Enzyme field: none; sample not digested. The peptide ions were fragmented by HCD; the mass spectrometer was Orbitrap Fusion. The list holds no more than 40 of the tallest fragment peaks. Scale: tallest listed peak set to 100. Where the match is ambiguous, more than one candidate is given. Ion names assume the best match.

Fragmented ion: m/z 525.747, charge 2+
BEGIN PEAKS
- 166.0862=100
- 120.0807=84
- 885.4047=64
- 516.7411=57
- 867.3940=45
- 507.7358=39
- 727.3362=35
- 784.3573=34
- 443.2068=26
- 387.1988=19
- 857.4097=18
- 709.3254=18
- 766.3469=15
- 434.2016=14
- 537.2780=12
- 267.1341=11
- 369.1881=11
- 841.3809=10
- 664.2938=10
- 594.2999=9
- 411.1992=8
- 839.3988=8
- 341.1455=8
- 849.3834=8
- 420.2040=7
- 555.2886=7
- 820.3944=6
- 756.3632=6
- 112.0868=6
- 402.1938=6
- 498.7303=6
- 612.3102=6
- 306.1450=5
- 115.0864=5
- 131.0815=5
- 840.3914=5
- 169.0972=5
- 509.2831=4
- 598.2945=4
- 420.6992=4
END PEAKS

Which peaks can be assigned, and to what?
166.0862 y1 +F
267.1341 y2 +T
664.2938 y7
820.3944 y8 +R
387.1988 b3 +ETR
555.2886 b5 +PA
612.3102 b6 +G
727.3362 b7 +D
784.3573 b8 +G
885.4047 b9 +T
443.2068 b9 2+
306.1450 y3-H2O
369.1881 b3-H2O
537.2780 b5-H2O
594.2999 b6-H2O
709.3254 b7-H2O
766.3469 b8-H2O
867.3940 b9-H2O
434.2016 b9-H2O 2+
756.3632 a8
857.4097 a9
516.7411 precursor-H2O 2+
169.0972 internal-PA
341.1455 internal-PAGD
112.0868 imm R-NH3
120.0807 imm F

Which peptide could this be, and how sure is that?
* ETRPAGDGTF [99%]

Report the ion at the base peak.
It is y1 at m/z 166.0862: the last residue (F), charge 1+.